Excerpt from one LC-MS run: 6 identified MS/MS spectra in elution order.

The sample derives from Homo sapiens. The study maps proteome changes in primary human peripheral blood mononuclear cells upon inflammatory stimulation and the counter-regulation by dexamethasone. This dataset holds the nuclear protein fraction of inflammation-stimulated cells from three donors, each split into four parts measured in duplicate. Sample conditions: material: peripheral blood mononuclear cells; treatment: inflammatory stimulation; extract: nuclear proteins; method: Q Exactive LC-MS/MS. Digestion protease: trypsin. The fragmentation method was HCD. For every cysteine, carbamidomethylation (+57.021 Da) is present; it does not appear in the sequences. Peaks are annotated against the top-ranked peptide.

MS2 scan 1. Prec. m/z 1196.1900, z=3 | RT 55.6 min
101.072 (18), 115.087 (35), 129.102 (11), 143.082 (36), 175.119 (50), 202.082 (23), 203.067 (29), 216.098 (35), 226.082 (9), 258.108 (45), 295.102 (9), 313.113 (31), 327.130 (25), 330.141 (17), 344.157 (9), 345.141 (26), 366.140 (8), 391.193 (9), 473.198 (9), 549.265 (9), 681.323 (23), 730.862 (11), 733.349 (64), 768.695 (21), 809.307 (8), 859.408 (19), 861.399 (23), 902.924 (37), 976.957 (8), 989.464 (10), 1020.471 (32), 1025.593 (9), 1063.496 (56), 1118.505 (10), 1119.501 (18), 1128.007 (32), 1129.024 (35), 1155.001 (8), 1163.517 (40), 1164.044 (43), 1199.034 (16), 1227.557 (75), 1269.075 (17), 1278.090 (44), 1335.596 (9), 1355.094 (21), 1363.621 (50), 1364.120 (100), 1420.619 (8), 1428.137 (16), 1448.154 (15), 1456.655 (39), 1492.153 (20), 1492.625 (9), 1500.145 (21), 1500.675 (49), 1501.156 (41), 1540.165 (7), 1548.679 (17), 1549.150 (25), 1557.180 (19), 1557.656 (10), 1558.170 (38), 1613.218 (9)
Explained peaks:
175.119: y1
391.193: y3
549.265: y5
733.349: y7
861.399: y8
989.464: y9
1118.505: y10
681.323: y12++
730.862: y13++
859.408: y15++
902.924: y16++
1063.496: y19++
1128.007: y20++
1163.517: y21++
1199.034: y22++
1227.557: y23++
1278.090: y24++
1363.621: y26++
1428.137: y27++
1456.655: y28++
1500.145: y29++
1557.180: y30++
143.082: b2
258.108: b3
345.141: b4
473.198: b5
1119.501: y20-NH3++
1155.001: y21-NH3++
1269.075: y24-H2O++
1355.094: y26-NH3++
1448.154: y28-NH3++
1548.679: y30-NH3++
327.130: b4-H2O
115.087: a2
202.082: NS internal
203.067: DS internal
216.098: SQ internal
330.141: SQN internal
344.157: NTGA internal
101.072: Q immonium
1364.120: y26++ isotope
Likeliest peptide: AADSQNSGEGNTGAAESSFSQEVSREQQPSSASER with an M+1 precursor
ID confidence: 90%
Bonds covered: 25 of 34

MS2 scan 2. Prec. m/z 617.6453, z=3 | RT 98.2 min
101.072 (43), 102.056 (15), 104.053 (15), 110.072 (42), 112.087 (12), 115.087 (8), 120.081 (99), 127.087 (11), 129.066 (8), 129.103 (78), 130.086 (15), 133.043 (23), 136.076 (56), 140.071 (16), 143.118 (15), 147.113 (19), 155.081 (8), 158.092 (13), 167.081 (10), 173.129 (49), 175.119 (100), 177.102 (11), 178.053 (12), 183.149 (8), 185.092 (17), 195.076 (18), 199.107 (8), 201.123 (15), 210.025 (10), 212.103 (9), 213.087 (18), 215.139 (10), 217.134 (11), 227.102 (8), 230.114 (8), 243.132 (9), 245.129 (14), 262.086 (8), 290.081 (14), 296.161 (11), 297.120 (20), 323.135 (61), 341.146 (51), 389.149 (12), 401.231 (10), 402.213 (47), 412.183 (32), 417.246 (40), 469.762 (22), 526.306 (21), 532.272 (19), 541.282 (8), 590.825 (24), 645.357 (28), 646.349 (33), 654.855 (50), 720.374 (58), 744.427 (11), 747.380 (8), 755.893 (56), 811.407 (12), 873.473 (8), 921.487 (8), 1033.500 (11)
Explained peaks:
175.119: y1
417.246: y3
645.357: y5
401.231: y6++
469.762: y7++
526.306: y8++
590.825: y9++
654.855: y10++
720.374: y11++
755.893: y12++
213.087: b2
341.146: b3
412.183: b4
158.092: y1-NH3
921.487: y7-NH3
747.380: y12-NH3++
811.407: y13-NH3++
195.076: b2-H2O
323.135: b3-H2O
185.092: a2
212.103: TQ-H2O internal
215.139: EL-CO internal
230.114: TQ internal
243.132: EL internal
389.149: MQE internal
101.072: Q immonium
102.056: E immonium
104.053: M immonium
110.072: H immonium
112.087: R-NH3 immonium
Likeliest peptide: [Gln->pyro-Glu]-QTQAMQELHRVELER
ID confidence: 99%
Bonds covered: 11 of 14

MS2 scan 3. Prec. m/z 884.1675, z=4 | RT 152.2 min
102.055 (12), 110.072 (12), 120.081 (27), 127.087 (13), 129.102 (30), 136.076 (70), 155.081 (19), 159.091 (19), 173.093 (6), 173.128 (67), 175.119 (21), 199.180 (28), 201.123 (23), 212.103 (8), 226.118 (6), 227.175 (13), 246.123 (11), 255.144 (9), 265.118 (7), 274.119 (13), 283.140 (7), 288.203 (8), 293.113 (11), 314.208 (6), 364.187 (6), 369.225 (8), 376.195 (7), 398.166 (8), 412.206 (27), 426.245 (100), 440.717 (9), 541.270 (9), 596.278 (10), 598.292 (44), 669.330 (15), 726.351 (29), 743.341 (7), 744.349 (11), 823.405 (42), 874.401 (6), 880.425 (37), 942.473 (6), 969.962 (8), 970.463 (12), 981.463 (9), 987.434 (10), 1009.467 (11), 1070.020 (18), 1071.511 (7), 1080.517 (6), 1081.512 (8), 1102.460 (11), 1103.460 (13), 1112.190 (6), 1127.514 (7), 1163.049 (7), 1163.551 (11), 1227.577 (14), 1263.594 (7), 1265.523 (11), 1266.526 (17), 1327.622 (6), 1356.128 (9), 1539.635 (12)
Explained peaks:
175.119: y1
369.225: y3
426.245: y4
541.270: y5
598.292: y6
669.330: y7
726.351: y8
823.405: y9
412.206: y9++
880.425: y10
440.717: y10++
1009.467: y11
1080.517: y12
874.401: y26+++
201.123: b2
364.187: b3
1070.020: b19++
1163.049: b21++
1227.577: b22++
1327.622: b24++
1356.128: b25++
255.144: y2-NH3
596.278: y13-H2O++
173.128: a2
127.087: GP-CO internal
155.081: GP internal
212.103: GPG internal
226.118: PGA internal
265.118: YE-CO internal
283.140: GPGA internal
293.113: YE internal
398.166: PGAGD internal
102.055: E immonium
120.081: F immonium
136.076: Y immonium
1163.551: b21++ isotope
Likeliest peptide: SLYESFVSSSDRLRELGPDGEEAEGPGAGDGPPR
ID confidence: 90%
Bonds covered: 16 of 33

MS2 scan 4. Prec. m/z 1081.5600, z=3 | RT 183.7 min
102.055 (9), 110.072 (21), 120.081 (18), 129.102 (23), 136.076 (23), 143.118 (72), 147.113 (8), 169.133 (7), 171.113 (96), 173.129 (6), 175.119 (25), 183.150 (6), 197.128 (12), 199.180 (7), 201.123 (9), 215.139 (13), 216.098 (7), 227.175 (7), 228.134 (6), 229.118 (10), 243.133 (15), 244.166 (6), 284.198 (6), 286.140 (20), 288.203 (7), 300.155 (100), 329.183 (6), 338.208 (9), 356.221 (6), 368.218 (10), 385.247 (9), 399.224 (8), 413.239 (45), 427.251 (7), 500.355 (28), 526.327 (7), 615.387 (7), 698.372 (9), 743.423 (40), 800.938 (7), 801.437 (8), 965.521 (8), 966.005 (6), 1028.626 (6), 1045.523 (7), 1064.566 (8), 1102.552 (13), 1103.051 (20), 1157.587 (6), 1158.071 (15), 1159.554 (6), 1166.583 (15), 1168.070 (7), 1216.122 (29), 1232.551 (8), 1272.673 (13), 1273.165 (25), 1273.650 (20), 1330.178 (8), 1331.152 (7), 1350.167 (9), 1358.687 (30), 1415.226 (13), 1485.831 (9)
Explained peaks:
175.119: y1
288.203: y2
500.355: y4
615.387: y5
1028.626: y8
1485.831: y12
743.423: y12++
800.938: y13++
965.521: y16++
1045.523: y17++
1102.552: y18++
1166.583: y19++
1216.122: y20++
1272.673: y21++
1330.178: y22++
1358.687: y23++
1415.226: y24++
171.113: b2
300.155: b3
413.239: b4
526.327: b5
698.372: b7
1157.587: y19-H2O++
1158.071: y19-NH3++
1350.167: y23-NH3++
143.118: a2
385.247: a4
173.129: SL-CO internal
199.180: LL-CO internal
201.123: SL internal
215.139: EL-CO internal
216.098: SQ internal
227.175: LL internal
228.134: VQ internal
229.118: VE internal
243.133: EL internal
284.198: LLG internal
286.140: LGD internal
329.183: SQI internal
399.224: LLGD internal
102.055: E immonium
801.437: y13++ isotope
1103.051: y18++ isotope
1273.165: y21++ isotope
Likeliest peptide: AVELLGDIVQNCSLEDSQIEKERDVILR with an M+1 precursor
ID confidence: 90%
Bonds covered: 18 of 27

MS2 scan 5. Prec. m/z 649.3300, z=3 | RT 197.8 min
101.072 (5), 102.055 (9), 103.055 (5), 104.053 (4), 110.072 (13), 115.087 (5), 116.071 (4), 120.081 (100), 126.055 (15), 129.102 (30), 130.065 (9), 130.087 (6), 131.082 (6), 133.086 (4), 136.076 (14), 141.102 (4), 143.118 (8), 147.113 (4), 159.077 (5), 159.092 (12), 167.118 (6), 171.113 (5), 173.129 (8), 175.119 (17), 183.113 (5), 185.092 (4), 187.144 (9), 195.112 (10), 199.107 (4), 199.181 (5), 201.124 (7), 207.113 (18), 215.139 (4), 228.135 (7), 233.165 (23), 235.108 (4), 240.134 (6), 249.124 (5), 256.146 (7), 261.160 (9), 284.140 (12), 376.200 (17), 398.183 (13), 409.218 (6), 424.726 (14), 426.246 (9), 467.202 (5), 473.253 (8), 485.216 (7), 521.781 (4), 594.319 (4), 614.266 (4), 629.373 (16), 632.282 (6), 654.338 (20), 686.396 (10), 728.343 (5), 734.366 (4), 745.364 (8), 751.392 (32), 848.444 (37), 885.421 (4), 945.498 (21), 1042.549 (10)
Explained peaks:
175.119: y1
426.246: y4
654.338: y6
751.392: y7
376.200: y7++
848.444: y8
424.726: y8++
945.498: y9
473.253: y9++
1042.549: y10
521.781: y10++
159.077: b2
409.218: y4-NH3
734.366: y7-NH3
885.421: b8-H2O
131.082: a2
228.135: a3
167.118: PP-CO internal
195.112: PP internal
207.113: SF-CO internal
233.165: FL-CO internal
235.108: SF internal
256.146: PW-CO internal
261.160: FL internal
284.140: PW internal
398.183: PWN internal
485.216: PWNS internal
632.282: PWNSF internal
745.364: PWNSFL internal
104.053: M immonium
120.081: F immonium
159.092: W immonium
Likeliest peptide: SAPWNSFLPPPPPMPGPR with an M+1 precursor
ID confidence: 85%
Bonds covered: 8 of 17

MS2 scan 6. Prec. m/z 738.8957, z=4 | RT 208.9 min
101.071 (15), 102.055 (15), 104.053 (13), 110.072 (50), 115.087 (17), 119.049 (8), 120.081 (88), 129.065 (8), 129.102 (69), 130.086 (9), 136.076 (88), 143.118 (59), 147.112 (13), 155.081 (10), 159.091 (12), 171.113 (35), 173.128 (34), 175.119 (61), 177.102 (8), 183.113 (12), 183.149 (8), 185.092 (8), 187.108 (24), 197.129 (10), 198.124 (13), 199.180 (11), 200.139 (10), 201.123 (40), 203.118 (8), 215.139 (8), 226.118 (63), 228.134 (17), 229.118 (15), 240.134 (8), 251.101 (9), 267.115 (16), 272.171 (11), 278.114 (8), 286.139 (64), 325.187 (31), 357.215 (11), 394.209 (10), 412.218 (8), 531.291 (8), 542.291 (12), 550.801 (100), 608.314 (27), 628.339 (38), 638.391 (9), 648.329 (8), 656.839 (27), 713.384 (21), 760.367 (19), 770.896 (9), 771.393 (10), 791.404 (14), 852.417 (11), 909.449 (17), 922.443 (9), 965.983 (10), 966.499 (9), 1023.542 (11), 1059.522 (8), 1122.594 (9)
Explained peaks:
175.119: y1
550.801: y8++
608.314: y9++
656.839: y10++
713.384: y11++
770.896: y12++
909.449: y14++
965.983: y15++
1122.594: y18++
171.113: b2
286.139: b3
542.291: y8-NH3++
648.329: y10-NH3++
143.118: a2
173.128: SL-CO internal
183.113: SL-H2O internal
187.108: VS internal
197.129: VP internal
198.124: PQ-CO internal
200.139: QV-CO internal
201.123: SL internal
226.118: PQ internal
228.134: QV internal
229.118: LD internal
278.114: NY internal
325.187: VPQ internal
412.218: PQVS internal
101.071: Q immonium
102.055: E immonium
110.072: H immonium
136.076: Y immonium
771.393: y12++ isotope
Likeliest peptide: GLDVPQVSLIINYDLPN[Deamidated]NRELYIHR
ID confidence: 95%
Bonds covered: 11 of 24